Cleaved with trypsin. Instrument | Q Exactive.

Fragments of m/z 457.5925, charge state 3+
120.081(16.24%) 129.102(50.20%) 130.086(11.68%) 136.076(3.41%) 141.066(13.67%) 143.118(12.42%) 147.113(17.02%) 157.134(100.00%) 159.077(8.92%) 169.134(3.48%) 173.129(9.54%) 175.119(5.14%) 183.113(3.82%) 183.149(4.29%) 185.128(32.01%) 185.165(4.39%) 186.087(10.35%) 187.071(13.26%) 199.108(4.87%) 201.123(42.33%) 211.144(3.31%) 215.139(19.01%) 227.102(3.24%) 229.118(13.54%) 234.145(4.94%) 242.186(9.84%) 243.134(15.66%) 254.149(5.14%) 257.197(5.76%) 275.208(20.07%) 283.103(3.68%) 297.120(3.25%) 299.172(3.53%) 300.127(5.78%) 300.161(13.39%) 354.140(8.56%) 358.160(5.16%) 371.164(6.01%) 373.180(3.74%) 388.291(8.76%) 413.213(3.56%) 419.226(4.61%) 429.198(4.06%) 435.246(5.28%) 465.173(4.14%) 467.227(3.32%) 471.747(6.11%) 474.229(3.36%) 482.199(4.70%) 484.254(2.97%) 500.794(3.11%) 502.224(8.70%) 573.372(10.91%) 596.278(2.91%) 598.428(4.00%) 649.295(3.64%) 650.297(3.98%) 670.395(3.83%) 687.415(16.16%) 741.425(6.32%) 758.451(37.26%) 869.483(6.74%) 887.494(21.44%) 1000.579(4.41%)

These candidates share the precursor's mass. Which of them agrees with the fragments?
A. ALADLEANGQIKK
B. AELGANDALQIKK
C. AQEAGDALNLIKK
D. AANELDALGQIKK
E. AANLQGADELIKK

ALADLEANGQIKK (A). How many b and y ions does each candidate match? 10 for A, 5 for B, 3 for C, 4 for D and 3 for E.

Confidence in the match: high, 99%
Annotation: 157.134 = a(2)+; 129.102 = y(1)-H2O+; 201.123 = internal-DL-CO; 758.451 = y(7)+; 185.128 = b(2)+; 887.494 = y(8)+; 275.208 = y(2)+; 215.139 = internal-LE-CO; 147.113 = y(1)+; 687.415 = y(6)+; 243.134 = internal-LE; 229.118 = internal-DL; 187.071 = internal-AD; 130.086 = y(1)-NH3+; 573.372 = y(5)+; 186.087 = internal-AN; 242.186 = internal-IK; 159.077 = internal-AD-CO; 388.291 = y(3)+; 869.483 = y(8)-H2O+; 741.425 = y(7)-NH3+; 257.197 = y(2)-H2O+; 435.246 = y(8)-H2O++; 358.160 = internal-DLE; 1000.579 = y(9)+; 429.198 = internal-ADLE; 670.395 = y(6)-NH3+; 413.213 = internal-NGQI; 299.172 = internal-GQI; 500.794 = y(9)++
Probable second peptide in the scan: TRDEFADLANSK, charge 3, m/z 456.22; its peaks: 234.145 = y(2)+; 373.180 = b(3)+; 419.226 = y(4)+; 502.224 = b(4)+; 649.295 = b(5)+